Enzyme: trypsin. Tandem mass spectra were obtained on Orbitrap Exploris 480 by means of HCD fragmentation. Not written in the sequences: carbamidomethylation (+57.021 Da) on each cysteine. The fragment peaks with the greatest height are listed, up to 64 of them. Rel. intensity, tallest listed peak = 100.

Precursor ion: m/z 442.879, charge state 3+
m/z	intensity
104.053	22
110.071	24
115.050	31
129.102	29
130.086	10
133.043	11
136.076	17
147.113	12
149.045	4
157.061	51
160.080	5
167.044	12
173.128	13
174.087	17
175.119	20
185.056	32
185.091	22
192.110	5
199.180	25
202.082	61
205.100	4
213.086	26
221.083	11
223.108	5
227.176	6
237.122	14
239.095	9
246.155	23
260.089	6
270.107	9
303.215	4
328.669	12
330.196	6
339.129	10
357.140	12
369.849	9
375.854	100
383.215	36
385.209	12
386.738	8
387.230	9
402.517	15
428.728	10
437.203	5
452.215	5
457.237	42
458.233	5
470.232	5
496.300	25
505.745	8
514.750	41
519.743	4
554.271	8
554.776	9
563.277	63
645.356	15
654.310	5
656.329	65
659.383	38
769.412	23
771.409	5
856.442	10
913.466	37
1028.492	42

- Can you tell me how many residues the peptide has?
  Residues: 12.

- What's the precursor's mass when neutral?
  1325.615 Da. Working: subtract the proton mass 1.00728 from the m/z, then multiply by 3.

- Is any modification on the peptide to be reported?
  No, there is none to report.

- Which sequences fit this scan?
  SNPDGSICLHAR
Probability: 99%

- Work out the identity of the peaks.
  m/z 175.119: y1+
m/z 246.155: y2+
m/z 383.215: y3+
m/z 192.110: y3++
m/z 496.300: y4+
m/z 656.329: y5+
m/z 328.669: y5++
m/z 769.412: y6+
m/z 385.209: y6++
m/z 856.442: y7+
m/z 428.728: y7++
m/z 913.466: y8+
m/z 457.237: y8++
m/z 1028.492: y9+
m/z 514.750: y9++
m/z 563.277: y10++
m/z 375.854: y10+++
m/z 202.082: b2+
m/z 505.745: y9-H2O++
m/z 554.271: y10-H2O++
m/z 185.056: b2-NH3+
m/z 174.087: a2+
m/z 437.203: p-NH3+++
m/z 185.091: PD-CO internal
m/z 213.086: PD internal
m/z 260.089: DGS internal
m/z 270.107: PDG internal
m/z 357.140: PDGS internal
m/z 110.071: imm(H)
m/z 133.043: imm(C(cam))
m/z 554.776: y10-H2O++ isotope